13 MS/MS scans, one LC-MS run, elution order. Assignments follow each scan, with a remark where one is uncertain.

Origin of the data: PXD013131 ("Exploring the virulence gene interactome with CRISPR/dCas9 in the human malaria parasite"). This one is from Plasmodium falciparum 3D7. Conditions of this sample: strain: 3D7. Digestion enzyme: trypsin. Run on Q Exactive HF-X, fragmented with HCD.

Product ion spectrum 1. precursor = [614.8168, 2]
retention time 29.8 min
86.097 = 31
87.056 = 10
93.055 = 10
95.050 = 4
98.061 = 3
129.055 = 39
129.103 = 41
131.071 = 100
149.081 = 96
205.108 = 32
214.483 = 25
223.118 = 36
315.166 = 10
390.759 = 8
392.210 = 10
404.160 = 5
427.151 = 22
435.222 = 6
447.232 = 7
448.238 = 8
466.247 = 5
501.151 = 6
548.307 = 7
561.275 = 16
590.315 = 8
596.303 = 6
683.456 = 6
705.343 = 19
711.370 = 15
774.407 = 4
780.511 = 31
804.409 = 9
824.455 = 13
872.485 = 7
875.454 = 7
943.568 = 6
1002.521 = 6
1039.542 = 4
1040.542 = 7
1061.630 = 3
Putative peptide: STSQIYINSSK as its M+1 isotope - 0.90
Elemental formula: C52H86N14O20
Bond coverage: 5 of 10
Residues whose order the peaks leave open: S1-T2, S3-Q4, N8-K11
Assigned peaks: 86.097: imm L/I; 87.056: imm N; 129.103: y1-18; 435.222: y4; 548.307: y5; 711.370: y6; 824.455: y7; 1039.542: y9; 1040.542: y9 iso1

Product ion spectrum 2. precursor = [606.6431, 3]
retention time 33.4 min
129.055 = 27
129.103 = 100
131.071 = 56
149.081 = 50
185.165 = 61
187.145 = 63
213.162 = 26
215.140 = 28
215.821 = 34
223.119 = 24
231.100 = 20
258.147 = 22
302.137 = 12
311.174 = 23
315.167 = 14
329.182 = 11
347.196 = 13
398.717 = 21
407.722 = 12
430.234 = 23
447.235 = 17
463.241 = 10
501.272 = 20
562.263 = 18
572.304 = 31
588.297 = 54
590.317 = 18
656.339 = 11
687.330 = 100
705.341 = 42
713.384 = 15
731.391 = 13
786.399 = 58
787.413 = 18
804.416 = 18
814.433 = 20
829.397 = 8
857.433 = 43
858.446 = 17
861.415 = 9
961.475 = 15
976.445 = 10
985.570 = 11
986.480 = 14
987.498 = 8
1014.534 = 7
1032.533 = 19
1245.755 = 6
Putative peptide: no peptide assigned

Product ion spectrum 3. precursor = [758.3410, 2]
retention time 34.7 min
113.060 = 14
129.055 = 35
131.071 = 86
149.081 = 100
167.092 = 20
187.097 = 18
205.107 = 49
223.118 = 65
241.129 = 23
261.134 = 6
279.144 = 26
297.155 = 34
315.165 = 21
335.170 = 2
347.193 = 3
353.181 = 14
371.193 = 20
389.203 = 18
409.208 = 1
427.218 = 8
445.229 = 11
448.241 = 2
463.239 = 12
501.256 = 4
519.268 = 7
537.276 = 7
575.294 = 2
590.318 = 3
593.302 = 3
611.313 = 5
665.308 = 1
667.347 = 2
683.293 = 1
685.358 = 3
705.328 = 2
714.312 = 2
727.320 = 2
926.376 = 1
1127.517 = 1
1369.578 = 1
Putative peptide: GETTTEAVDAATAEK with a sodium ion in place of a proton (+21.982 Da) (unlocalised) - 0.40; something else - 0.60
Assigned peaks: 347.193: y3; 448.241: y4; 519.268: y5; 590.318: y6; 665.308: y13^2; 705.328: y7; 926.376: b9; 1127.517: y11; 1369.578: b14

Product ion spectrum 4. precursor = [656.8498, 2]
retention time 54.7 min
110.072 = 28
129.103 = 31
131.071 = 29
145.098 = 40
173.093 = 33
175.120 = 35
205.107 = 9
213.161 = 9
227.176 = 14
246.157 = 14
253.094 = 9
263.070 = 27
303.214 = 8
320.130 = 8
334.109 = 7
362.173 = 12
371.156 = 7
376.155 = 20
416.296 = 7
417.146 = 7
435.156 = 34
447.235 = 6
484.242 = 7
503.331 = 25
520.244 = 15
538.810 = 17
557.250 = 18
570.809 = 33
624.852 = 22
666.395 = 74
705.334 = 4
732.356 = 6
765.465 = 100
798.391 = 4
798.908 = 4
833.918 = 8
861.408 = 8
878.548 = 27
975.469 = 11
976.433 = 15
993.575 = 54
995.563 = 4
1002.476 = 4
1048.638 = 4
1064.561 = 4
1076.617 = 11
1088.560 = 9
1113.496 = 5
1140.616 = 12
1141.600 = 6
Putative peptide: TAM[+15.9949]DIVYSLKR - 0.99
Elemental formula: C57H97N15O18S
Bond coverage: 9 of 10
Residues whose order the peaks leave open: T1-A2
Assigned peaks: 145.098: a2; 173.093: b2; 175.120: y1; 213.161: internal IV; 263.070: internal M[+15.9949]D; 303.214: y2; 320.130: b3; 334.109: internal AM[+15.9949]D; 371.156: b4-64; 376.155: internal M[+15.9949]DI; 416.296: y3; 417.146: b4-18; 435.156: b4; 484.242: b5-64; 503.331: y4; 538.810: y9-64^2; 570.809: y9^2; 624.852: p-64^2; 666.395: y5; 765.465: y6; 878.548: y7; 993.575: y8; 1076.617: y9-64; 1140.616: y9

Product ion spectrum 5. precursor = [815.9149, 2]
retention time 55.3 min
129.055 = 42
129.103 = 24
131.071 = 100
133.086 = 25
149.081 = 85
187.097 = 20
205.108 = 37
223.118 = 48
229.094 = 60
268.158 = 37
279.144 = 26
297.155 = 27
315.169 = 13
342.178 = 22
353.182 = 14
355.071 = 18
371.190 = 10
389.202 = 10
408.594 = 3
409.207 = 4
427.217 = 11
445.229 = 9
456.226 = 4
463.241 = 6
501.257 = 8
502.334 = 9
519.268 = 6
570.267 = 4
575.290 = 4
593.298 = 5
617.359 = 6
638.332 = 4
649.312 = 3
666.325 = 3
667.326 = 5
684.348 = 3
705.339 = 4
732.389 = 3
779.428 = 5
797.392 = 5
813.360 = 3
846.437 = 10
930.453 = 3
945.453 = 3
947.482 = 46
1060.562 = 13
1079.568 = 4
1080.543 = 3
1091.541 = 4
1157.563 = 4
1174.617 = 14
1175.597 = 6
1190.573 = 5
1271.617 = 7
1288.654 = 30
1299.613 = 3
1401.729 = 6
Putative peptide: NNINNITNDDTLLR as its M+1 isotope - 0.99
Elemental formula: C66H112N22O26
Bond coverage: 9 of 13
Residues whose order the peaks leave open: T11-R14
Assigned peaks: 229.094: b2; 342.178: b3; 456.226: b4; 502.334: y4; 570.267: b5; 617.359: y5; 666.325: b6-17; 667.326: b6-17 iso1; 732.389: y6; 846.437: y7; 930.453: y8-17; 947.482: y8; 1060.562: y9; 1157.563: y10-17; 1174.617: y10; 1271.617: y11-17; 1288.654: y11; 1401.729: y12

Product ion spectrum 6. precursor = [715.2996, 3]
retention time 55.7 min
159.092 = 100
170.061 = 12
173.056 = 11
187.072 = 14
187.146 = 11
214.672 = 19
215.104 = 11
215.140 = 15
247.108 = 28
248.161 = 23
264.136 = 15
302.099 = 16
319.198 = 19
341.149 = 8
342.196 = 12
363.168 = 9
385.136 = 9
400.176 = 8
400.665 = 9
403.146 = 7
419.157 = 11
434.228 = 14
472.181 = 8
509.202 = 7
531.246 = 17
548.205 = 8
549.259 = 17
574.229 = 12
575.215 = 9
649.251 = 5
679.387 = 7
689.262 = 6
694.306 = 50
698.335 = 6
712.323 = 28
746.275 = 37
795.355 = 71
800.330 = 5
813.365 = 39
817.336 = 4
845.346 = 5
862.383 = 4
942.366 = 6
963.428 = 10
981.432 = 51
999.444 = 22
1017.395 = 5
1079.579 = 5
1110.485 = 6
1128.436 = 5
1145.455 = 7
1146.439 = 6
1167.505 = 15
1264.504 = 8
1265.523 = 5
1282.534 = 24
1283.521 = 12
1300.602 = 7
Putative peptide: QYANDNGVDGEWTYD[-18.0106]DATK - 0.40; QYANDNGVDGEWT[-18.0106]YDDATK - 0.30; QYANDNGVDGE[-18.0106]WTYDDATK - 0.15; something else - 0.15
Assigned peaks, taking the likeliest candidate: 159.092: imm W; 173.056: internal DG; 187.072: internal GE; 215.104: internal VD; 248.161: y2; 264.136: a2; 302.099: internal DGE; 319.198: y3; 363.168: b3; 385.136: internal D[-18.0106]DAT; 434.228: y4; 531.246: y5; 574.229: b5-18; 575.215: b5-17; 689.262: b6-17; 694.306: y6; 746.275: b7-17; 795.355: y7; 845.346: b8-17; 862.383: b8; 963.428: y8-18; 981.432: y8; 1017.395: b10-17; 1110.485: y9; 1145.455: b11-18; 1146.439: b11-17; 1167.505: y10; 1264.504: y11-18; 1265.523: y11-17; 1282.534: y11

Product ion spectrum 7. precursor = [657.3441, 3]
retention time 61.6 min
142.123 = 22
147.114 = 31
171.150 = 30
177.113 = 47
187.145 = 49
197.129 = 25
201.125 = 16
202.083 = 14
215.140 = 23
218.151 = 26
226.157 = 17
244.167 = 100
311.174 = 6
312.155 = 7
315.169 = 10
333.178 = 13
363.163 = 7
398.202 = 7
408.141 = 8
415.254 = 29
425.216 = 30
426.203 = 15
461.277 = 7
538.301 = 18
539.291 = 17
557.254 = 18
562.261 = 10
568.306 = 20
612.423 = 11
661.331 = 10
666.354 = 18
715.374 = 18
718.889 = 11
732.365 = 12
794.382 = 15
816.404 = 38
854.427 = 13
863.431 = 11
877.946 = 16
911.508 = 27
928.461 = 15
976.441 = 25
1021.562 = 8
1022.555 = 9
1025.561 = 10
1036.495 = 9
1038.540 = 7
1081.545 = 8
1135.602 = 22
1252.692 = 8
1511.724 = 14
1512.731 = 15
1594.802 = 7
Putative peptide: LTDTNTANLNPDRWLPK as its M+1 isotope - 0.90
Elemental formula: C86H137N25O28
Bond coverage: 7 of 16
Residues whose order the peaks leave open: D3-A7, N8-L9, P11-L15
Assigned peaks: 147.114: y1; 187.145: a2; 197.129: b2-18; 215.140: b2; 226.157: y2-18; 244.167: y2; 312.155: b3-18; 854.427: b15-18^2; 863.431: b15^2; 877.946: y15^2; 911.508: y7; 928.461: y16^2; 1025.561: y8; 1252.692: y10

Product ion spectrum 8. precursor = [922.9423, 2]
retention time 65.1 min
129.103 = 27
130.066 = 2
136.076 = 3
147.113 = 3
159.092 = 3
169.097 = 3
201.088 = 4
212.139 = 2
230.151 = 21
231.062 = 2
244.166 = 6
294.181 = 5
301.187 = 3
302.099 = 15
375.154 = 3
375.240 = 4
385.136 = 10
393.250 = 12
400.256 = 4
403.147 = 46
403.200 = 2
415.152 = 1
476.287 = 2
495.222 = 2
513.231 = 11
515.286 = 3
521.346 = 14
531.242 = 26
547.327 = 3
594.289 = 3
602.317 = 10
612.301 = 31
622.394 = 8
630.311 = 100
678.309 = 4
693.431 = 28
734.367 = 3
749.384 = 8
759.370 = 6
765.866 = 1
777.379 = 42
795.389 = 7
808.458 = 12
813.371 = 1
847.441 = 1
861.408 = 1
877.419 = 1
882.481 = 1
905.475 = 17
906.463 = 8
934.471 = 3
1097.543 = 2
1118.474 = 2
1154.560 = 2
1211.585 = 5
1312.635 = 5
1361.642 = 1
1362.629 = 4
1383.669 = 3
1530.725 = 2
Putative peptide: ISEMATGGYSIMSLNNR as its M+1 isotope - 0.90
Elemental formula: C76H126N22O27S2
Bond coverage: 9 of 16
Residues whose order the peaks leave open: I1-M4, M12-L14, N15-R17
Assigned peaks: 136.076: imm Y; 403.200: y3; 734.367: y6; 813.371: y15-18^2; 847.441: y7; 934.471: y8; 1097.543: y9; 1154.560: y10; 1211.585: y11; 1312.635: y12; 1383.669: y13

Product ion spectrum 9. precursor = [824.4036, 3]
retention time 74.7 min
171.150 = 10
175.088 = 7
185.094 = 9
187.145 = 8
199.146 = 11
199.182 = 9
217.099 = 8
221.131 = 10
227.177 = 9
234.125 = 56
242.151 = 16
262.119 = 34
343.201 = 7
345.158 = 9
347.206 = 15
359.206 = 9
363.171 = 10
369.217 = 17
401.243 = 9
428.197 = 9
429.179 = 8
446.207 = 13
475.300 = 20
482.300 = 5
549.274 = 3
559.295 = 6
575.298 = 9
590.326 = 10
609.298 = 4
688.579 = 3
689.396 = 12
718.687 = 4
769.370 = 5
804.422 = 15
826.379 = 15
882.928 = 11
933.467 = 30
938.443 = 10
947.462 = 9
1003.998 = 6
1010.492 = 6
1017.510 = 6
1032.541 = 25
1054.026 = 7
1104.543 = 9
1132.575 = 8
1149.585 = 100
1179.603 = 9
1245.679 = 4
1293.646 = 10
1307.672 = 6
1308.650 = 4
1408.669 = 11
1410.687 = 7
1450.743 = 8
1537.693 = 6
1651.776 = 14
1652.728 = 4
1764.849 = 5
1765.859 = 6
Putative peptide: NFTTLQLNEDNFVEDVDKATR as its M+2 isotope - 0.99
Elemental formula: C106H165N29O39
Bond coverage: 15 of 20
Residues whose order the peaks leave open: N1-F2, T4-Q6, A19-R21
Assigned peaks: 234.125: a2; 242.151: internal LQ; 262.119: b2; 343.201: internal TLQ; 345.158: b3-18; 347.206: y3; 363.171: b3; 446.207: b4-18; 475.300: y4; 559.295: b5-18; 590.326: y5; 689.396: y6; 769.370: y13^2; 804.422: y7; 826.379: y14^2; 882.928: y15^2; 933.467: y8; 938.443: y16-17^2; 1032.541: y9; 1054.026: y18^2; 1104.543: y19^2; 1179.603: y10; 1293.646: y11; 1408.669: y12; 1537.693: y13; 1651.776: y14; 1764.849: y15; 1765.859: y15 iso1

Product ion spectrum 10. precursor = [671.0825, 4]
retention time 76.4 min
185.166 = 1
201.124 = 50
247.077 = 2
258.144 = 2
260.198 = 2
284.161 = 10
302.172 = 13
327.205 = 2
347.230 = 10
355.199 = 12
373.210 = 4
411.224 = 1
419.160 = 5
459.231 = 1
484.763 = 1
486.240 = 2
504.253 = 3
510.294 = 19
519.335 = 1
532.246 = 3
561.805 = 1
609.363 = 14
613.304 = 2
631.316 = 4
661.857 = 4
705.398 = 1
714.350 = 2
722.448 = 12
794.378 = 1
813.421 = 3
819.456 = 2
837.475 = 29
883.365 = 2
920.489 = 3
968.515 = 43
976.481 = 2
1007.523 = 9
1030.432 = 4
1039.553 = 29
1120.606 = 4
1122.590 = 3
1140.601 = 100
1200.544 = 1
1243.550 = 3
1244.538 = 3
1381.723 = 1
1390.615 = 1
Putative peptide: AVEYFRGDDFVNFLSTNGEMLKK as its M+1 isotope - 0.90
Elemental formula: C121H182N30O37S
Bond coverage: 7 of 22
Residues whose order the peaks leave open: A1-F10, N12-F13, T16-N17, G18-E19, M20-K23
Assigned peaks: 519.335: y4; 705.398: y6; 920.489: y8; 1007.523: y9; 1120.606: y10; 1200.544: b10; 1381.723: y12

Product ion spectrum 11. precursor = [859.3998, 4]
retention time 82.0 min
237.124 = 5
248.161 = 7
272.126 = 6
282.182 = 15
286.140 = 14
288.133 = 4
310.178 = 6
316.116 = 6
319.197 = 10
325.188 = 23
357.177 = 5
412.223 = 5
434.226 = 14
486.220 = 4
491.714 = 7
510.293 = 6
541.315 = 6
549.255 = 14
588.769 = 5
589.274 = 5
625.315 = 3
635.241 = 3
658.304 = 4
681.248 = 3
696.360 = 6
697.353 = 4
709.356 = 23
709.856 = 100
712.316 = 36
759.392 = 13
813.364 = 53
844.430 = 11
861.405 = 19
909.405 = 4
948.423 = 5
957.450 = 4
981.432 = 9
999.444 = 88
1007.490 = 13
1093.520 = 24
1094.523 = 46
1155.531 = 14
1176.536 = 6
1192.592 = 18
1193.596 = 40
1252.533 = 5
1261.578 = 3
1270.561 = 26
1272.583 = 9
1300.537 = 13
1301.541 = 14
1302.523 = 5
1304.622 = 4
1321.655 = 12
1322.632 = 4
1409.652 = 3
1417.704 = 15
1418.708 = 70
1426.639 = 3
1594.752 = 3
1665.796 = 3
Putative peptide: AVDAETAEK[+42.0106]AFKQYANDNGVDGVWTYDDATK - 0.85; something else - 0.15
Elemental formula: C150H220N38O55
Bond coverage: 15 of 30
Residues whose order the peaks leave open: A1-D3, T6-A7, E8-K9, A10-N18, G19-V20, G22-V23, T30-K31
Assigned peaks: 248.161: y2; 272.126: internal GVD; 286.140: b3; 316.116: internal DAE; 319.197: y3; 357.177: b4; 434.226: y4; 486.220: b5; 491.714: y8-17^2; 549.255: y5; 658.304: b7; 712.316: y6; 813.364: y7; 957.450: b9; 981.432: y8-18; 999.444: y8; 1155.531: y10; 1270.561: y11; 1426.639: y13

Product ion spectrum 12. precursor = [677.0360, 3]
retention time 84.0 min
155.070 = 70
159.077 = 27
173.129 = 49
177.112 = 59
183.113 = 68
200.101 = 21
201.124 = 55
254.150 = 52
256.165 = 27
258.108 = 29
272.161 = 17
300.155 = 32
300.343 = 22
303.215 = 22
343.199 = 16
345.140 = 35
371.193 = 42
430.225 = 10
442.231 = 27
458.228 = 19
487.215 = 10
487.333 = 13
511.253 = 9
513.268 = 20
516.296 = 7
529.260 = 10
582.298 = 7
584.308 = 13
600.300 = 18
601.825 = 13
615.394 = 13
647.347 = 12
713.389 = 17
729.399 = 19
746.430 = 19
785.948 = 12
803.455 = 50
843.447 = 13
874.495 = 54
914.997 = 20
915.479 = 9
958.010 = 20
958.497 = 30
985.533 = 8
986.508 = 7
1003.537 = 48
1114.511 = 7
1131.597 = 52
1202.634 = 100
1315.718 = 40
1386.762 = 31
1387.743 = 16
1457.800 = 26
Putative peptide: ISAADIAAIAQEAGMQAIRK as its M+1 isotope - 0.99
Elemental formula: C86H150N26O28S
Bond coverage: 17 of 19
Residues whose order the peaks leave open: A17-I18, R19-K20
Assigned peaks: 159.077: internal SA; 173.129: a2; 183.113: b2-18; 201.124: b2; 254.150: b3-18; 256.165: internal IAA; 258.108: internal QE; 272.161: b3; 300.155: internal ADI; 303.215: y2; 343.199: b4; 345.140: internal SAAD; 371.193: internal AADI; 442.231: internal IAQE; 458.228: b5; 487.333: y4; 601.825: y11^2; 615.394: y5; 713.389: b8; 729.399: y14^2; 746.430: y6; 785.948: y15^2; 803.455: y7; 843.447: y16^2; 874.495: y8; 958.010: y19^2; 985.533: y9-18; 986.508: y9-17; 1003.537: y9; 1131.597: y10; 1202.634: y11; 1315.718: y12; 1386.762: y13; 1457.800: y14

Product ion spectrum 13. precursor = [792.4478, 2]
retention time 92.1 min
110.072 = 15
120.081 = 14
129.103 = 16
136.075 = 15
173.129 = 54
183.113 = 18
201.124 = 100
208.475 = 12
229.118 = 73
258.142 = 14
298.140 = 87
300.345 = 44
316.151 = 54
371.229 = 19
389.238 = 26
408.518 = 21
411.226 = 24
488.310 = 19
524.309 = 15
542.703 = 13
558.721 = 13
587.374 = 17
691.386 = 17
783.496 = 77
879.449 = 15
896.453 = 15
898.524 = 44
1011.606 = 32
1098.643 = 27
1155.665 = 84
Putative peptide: not identified